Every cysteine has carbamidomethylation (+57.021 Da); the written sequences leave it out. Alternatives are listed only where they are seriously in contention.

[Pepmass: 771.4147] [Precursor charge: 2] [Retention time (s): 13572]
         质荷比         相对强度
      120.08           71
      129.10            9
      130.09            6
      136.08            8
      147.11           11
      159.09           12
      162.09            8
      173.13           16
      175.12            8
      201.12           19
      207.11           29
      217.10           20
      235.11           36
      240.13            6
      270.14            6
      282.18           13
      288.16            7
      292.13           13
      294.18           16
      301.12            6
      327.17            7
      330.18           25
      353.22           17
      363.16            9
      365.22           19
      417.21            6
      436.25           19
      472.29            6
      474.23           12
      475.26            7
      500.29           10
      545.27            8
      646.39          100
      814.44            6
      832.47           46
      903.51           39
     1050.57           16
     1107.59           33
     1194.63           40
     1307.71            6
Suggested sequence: FSLSGFAWPLAAFK, probability 99%
Mods: none
Elemental formula: C78H108N16O17
Theoretical neutral mass: 1540.8078 Da
Bond coverage: 11 of 13
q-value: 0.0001
Order taken from the database: F1-S2, P9-L10
Peak labels:
646.39,y6
120.08,F immonium
832.47,y7
1194.63,y11
903.51,y8
235.11,b2
1107.59,y10
207.11,a2
330.18,b3-H2O
217.10,b2-H2O
201.12,int(SL)
436.25,y4
365.22,y3
353.22,int(PLAA)
173.13,int(SL-CO)
294.18,y2
1050.57,y9
282.18,int(PLA)
292.13,int(SGF)
159.09,W immonium
474.23,b5-H2O
147.11,y1
363.16,int(SGFA)
129.10,y1-H2O
288.16,int(SLS)
1307.71,y12
417.21,b4-H2O
270.14,int(SLS-H2O)
130.09,y1-NH3

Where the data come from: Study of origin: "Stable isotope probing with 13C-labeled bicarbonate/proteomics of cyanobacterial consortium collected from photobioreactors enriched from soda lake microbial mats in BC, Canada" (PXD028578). Recorded for this sample: organism: cyanobacterial consortium (Candidatus Phormidium alkaliphilum with heterotrophic bacteria); material: cell pellet; treatment: 13C-bicarbonate (2% 13C); setting: stirred photobioreactor, 16:8 h light:dark. The protease used was trypsin. The spectra come from Q Exactive, and fragmentation was by HCD.